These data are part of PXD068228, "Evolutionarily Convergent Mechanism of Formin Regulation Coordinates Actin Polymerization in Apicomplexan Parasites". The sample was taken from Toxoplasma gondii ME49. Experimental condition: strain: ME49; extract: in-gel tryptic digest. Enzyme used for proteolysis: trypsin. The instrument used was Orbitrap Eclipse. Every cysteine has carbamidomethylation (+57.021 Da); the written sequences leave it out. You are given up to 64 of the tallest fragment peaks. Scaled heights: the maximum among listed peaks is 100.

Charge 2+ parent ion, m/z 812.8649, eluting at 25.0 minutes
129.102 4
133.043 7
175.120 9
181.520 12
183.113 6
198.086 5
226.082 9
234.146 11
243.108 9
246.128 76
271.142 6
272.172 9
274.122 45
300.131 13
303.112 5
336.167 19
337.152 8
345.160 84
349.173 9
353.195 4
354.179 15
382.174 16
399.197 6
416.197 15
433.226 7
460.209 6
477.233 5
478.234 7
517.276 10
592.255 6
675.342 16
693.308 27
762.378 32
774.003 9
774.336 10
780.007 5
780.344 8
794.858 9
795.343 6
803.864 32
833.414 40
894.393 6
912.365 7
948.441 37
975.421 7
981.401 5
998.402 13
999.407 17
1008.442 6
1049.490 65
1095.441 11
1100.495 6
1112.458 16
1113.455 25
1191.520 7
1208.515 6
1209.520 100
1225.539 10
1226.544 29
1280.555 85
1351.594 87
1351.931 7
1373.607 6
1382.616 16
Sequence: CLAACTDASSASASPR (90%)
Modifications: only the fixed ones | Monoisotopic mass: 1623.6981 Da | Precursor mass error: +10.5 ppm | Intensity explained: 60% | Backbone bonds with an ion: 11 of 15 | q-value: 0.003 | Protein match: Actin-related protein ARP4A (ARP4A, S8F7M5) | Residues: 167-182 | Residues the ladder does not order: C1-L2, S10-A11, S12-S14
Ion assignments: 133.043 (a1) | 175.120 (y1) | 246.128 (a2) | 272.172 (y2) | 274.122 (b2) | 303.112 (AAC internal) | 345.160 (b3) | 416.197 (b4) | 517.276 (y5) | 675.342 (y7) | 762.378 (y8) | 833.414 (y9) | 948.441 (y10) | 1049.490 (y11) | 1191.520 (y12-18) | 1209.520 (y12) | 1280.555 (y13) | 1351.594 (y14)